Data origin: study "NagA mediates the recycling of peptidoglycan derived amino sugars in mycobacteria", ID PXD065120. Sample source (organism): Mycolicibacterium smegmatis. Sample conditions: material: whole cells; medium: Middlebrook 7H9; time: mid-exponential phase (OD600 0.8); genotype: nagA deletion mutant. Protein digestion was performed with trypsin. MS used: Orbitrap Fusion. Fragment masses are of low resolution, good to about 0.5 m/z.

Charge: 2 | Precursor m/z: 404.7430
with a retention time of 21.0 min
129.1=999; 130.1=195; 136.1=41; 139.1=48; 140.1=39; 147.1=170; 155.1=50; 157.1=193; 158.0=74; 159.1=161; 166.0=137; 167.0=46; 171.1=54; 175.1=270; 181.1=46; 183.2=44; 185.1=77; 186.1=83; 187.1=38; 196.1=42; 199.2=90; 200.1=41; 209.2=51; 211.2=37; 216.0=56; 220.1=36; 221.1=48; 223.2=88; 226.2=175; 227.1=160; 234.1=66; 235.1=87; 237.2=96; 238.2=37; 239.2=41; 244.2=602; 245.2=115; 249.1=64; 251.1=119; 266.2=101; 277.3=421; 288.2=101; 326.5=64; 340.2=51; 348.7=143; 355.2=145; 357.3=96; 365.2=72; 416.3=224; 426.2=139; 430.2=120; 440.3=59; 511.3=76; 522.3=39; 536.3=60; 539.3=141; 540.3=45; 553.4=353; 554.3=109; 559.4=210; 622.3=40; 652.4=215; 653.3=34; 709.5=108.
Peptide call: GVVHQLR - 0.95
PTMs: none | Formula: C35H61N13O9 | Precursor mass error: -0.1 ppm | Matched intensity: 39% | Bonds covered: 5 of 6 | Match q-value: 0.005 | From protein: Galactofuranosyltransferase GlfT2 (glfT2, A0R628) | Location: 538-544 | Species: Mycolicibacterium smegmatis | Neutral mass: 807.471 Da
Fragment ions: 175.1 y1; 288.2 y2; 416.3 y3; 553.4 y4; 277.3 y4^2; 652.4 y5; 157.1 b2; 536.3 y4-17; 139.1 b2-18; 129.1 a2; 365.2 a4; 554.3 y4+i; 653.3 y5+i